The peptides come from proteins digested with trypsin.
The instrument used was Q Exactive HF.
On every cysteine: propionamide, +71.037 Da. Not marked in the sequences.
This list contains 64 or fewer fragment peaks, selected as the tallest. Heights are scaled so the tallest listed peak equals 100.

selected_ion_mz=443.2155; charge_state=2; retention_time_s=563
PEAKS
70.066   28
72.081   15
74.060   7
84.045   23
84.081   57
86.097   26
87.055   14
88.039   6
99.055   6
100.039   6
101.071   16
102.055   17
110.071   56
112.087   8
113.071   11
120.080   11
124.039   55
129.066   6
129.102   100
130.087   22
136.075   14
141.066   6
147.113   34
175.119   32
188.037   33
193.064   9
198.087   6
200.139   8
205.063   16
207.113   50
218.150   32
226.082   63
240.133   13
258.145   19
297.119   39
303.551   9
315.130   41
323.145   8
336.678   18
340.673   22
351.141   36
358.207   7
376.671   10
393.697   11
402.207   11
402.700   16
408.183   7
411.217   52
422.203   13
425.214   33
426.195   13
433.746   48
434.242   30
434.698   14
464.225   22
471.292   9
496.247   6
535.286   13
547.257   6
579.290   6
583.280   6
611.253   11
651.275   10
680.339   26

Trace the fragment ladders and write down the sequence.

Precursor m/z 443.2155 at 2+ works out to 884.416 Da neutral mass.

y ladder, starting at 19.018 for water plus a proton, read from the C-terminus:
y1 147.113: +128.095 = K
y3 422.203: +275.090 = a mass that would fit C(+71.04) + T, or M(+15.99) + Q
y4 535.286: +113.083 = L/I
Spacing between the final y ion and MH+: 350.14 = a gap, not read here

b series, N-terminal end first, starting from the mass of a proton (1.007):
b1 100.039: +99.032 = A with the terminal +27.99
b3 351.141: +251.102 = a mass that would fit H + N
b4 464.225: +113.084 = L/I
b5 611.253: +147.028 = M(+15.99)
Taking water and the last b ion from MH+ leaves 256.16 = a mass that would fit K + Q

Joining the ladders at b 611.253 and y 147.113: 128.06 = Q

Result: (fo)-A[gap 251.102]LM(ox)QK, incomplete where a mass is shown. Mass does not tell L from I, so L stands for either.

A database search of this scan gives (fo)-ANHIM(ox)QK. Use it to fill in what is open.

251.102 Da is NH, whose residues add up to 251.102.
Total: 884.417 Da calculated, 884.416 Da from the precursor.

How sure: 0.85
Ions assigned:
84.045  immonium Q-NH3
84.081  immonium K-NH3
86.097  immonium L/I
87.055  immonium N
100.039  b1
101.071  immonium Q
110.071  immonium H
129.102  y1-H2O
130.087  y1-NH3
147.113  y1
258.145  y2-NH3
323.145  a3
336.678  y5²⁺
351.141  b3
358.207  y3-CH4SO
393.697  y6²⁺
411.217  p-CH4SO²⁺
422.203  y3
434.698  p-NH3²⁺
464.225  b4
471.292  y4-CH4SO
535.286  y4
611.253  b5